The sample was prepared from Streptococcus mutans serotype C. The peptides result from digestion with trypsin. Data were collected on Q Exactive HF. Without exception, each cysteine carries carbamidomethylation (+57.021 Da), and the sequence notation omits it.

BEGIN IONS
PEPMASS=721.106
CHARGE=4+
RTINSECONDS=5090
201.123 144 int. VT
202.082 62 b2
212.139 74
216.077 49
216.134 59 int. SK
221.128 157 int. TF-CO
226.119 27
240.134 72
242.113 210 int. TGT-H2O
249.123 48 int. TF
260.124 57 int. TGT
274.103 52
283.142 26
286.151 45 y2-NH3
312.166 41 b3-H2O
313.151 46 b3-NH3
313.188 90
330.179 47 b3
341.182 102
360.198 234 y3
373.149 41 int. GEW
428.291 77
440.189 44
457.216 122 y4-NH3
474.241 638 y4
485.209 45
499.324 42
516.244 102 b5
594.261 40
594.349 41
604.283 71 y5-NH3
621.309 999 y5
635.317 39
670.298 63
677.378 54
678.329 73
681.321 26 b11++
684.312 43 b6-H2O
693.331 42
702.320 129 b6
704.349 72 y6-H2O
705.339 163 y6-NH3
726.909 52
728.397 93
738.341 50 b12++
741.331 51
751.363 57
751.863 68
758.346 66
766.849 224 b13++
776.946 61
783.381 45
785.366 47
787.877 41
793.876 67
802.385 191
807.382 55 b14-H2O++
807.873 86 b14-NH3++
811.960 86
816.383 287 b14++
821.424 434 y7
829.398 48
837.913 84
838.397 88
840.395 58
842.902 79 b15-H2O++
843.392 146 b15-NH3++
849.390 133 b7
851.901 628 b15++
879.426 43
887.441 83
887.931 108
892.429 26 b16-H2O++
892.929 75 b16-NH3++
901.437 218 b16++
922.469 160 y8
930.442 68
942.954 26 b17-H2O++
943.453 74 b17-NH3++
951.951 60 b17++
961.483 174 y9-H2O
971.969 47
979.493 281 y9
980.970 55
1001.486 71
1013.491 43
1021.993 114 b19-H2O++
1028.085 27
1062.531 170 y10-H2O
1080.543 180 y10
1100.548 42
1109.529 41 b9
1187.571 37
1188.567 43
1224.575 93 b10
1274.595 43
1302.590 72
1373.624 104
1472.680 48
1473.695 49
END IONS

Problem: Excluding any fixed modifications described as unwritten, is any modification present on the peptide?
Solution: No modifications to list.

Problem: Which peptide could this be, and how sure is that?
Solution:
1. NSKGEWFLFDHNGVAVTGTVTFNGQR, probability 99%

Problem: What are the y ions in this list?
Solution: y3, y4, y5, y7, y8, y9 and y10.